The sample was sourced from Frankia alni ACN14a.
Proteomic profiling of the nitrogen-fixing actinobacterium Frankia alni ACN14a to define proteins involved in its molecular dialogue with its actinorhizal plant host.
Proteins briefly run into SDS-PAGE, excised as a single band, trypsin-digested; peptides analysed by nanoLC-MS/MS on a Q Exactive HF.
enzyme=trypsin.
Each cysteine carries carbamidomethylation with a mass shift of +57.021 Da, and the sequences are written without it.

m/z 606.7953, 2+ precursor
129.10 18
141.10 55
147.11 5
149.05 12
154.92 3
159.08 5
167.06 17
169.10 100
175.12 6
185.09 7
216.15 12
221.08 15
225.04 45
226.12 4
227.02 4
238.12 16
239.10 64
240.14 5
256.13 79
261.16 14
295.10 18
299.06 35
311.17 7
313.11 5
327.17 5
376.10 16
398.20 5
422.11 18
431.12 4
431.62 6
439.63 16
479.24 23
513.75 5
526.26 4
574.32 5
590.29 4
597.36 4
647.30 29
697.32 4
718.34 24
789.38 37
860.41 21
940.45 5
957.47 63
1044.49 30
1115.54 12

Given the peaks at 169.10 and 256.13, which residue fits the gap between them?
They sit 87.03 apart, and that matches serine (S) (residue mass 87.03).

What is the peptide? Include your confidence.
PASPAAAGAEENK
Match confidence: 99%

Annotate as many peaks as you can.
{"y1-H2O": 129.10, "a2": 141.10, "y1": 147.11, "internal-AS": 159.08, "b2": 169.10, "internal-SP": 185.09, "b3-H2O": 238.12, "internal-PAA": 240.14, "b3": 256.13, "y2": 261.16, "internal-PAAA": 311.17, "internal-ASPA": 327.17, "y10++": 479.24, "y11-H2O++": 513.75, "y5": 590.29, "y6": 647.30, "y7": 718.34, "y8": 789.38, "y9": 860.41, "y10-NH3": 940.45, "y10": 957.47, "y11": 1044.49, "y12": 1115.54}